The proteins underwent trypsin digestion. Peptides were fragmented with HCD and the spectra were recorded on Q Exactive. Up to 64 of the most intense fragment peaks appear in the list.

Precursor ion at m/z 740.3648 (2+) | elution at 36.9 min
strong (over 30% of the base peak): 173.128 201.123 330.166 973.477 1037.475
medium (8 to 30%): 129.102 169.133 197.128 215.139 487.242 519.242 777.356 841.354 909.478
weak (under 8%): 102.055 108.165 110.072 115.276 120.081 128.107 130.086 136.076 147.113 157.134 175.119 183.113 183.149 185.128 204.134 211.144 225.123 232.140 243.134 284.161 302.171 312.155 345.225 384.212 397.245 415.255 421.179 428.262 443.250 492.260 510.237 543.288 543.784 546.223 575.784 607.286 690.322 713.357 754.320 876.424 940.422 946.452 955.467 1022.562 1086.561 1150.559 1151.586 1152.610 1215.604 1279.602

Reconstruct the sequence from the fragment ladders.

The precursor has m/z 740.3648 and charge 2+, which gives a neutral mass of 1478.715 Da.

y ladder from the C-terminus, baseline water + proton = 19.018:
y1 175.119: +156.101 = R
y2 232.140: +57.021 = G
y3 345.225: +113.085 = L/I
y4 492.260: +147.035 = M(+15.99)
y5 607.286: +115.026 = D
y6 754.320: +147.034 = M(+15.99)
y7 841.354: +87.034 = S
y8 940.422: +99.068 = V
y9 1037.475: +97.053 = P
y10 1150.559: +113.084 = L/I
y11 1279.602: +129.043 = E
MH+ minus the last y ion: 200.12 = a mass that would fit L/I + S, or T + V

Here is the b series, read from the N-terminus and starting from a proton (1.007):
b2 201.123: +200.116 = a mass that would fit L/I + S, or T + V
b3 330.166: +129.043 = E
b4 443.250: +113.084 = L/I

What the steps support is {200.116}ELPVSM[Oxidation]DM[Oxidation]LGR; they leave the rest open. L = Leu or Ile.

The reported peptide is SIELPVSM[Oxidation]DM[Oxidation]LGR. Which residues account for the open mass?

- SI: calculated 200.116, observed 200.116
Whole peptide: calculated 1478.711 Da, measured 1478.715.

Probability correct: 99%
Assignments: 102.06 [Imm-E], 169.13 [internal-PV-CO], 173.13 [a2], 175.12 [y1], 183.11 [b2-H2O], 183.15 [internal-LP-CO], 197.13 [internal-PV], 201.12 [b2], 211.14 [internal-LP], 215.14 [internal-IE-CO], 225.12 [internal-IE-H2O], 232.14 [y2], 243.13 [internal-IE], 284.16 [internal-PVS], 302.17 [a3], 312.16 [b3-H2O], 330.17 [b3], 345.23 [y3], 397.25 [internal-LPVS], 415.26 [a4], 421.18 [y7^2+], 428.26 [y4-CH4SO], 443.25 [b4], 487.24 [y9-CH4SO^2+], 492.26 [y4], 510.24 [y9-H2O^2+], 519.24 [y9^2+], 543.29 [y5-CH4SO], 543.78 [y10-CH4SO^2+], 546.22 [internal-PVSM[Oxidation]D], 575.78 [y10^2+], 607.29 [y5], 690.32 [y6-CH4SO], 754.32 [y6], 777.36 [y7-CH4SO], 841.35 [y7], 876.42 [y8-CH4SO], 940.42 [y8], 973.48 [y9-CH4SO], 1037.48 [y9], 1086.56 [y10-CH4SO], 1150.56 [y10], 1215.60 [y11-CH4SO], 1279.60 [y11]